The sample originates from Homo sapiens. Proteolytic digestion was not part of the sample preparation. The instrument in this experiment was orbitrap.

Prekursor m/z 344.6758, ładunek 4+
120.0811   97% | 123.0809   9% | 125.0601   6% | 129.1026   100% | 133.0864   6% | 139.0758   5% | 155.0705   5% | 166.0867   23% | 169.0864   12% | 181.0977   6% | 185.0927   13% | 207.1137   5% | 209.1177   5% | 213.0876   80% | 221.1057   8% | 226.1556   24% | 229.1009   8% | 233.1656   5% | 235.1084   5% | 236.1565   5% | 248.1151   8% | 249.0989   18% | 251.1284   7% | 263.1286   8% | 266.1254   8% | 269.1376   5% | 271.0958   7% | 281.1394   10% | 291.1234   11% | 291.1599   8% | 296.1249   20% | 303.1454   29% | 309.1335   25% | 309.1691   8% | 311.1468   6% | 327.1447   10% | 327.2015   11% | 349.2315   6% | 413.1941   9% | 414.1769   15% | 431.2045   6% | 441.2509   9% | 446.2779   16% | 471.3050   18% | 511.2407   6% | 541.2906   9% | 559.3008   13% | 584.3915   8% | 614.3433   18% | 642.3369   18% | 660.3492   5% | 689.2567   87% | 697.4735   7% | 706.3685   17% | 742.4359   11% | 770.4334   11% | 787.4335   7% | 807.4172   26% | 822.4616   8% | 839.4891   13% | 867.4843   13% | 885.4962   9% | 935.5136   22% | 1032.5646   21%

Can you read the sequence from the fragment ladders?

The neutral mass calculated from the precursor m/z 344.6758 and charge 4+ is 1374.674 Da.

y series (read from the C-terminus; start 19.018, water plus a proton):
y1 166.0867: +147.0689 = F
y2 303.1454: +137.0587 = H
y3 431.2045: +128.0591 = Q
y4 559.3008: +128.0963 = K
y5 706.3685: +147.0677 = F
y6 807.4172: +101.0487 = T
y7 935.5136: +128.0964 = K
y8 1032.5646: +97.0510 = P
What remains between the final y ion and the whole peptide (MH+)? 343.12 = a stretch that the mass alone does not identify

Combined: <343.12>PKTFKQHF. These steps give only the mass of each gap.

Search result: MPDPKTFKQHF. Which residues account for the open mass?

- MPD: calculated 343.120, observed 343.12
Calculated mass 1374.675 Da; observed 1374.674 Da.

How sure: very high
Peaks accounted for: 166.0867 = y1 | 303.1454 = y2 | 431.2045 = y3 | 559.3008 = y4 | 706.3685 = y5 | 807.4172 = y6 | 935.5136 = y7 | 1032.5646 = y8 | 229.1009 = b2 | 413.1941 = y3-H2O | 414.1769 = y3-NH3 | 541.2906 = y4-H2O | 327.2015 = PKT internal | 120.0811 = immonium F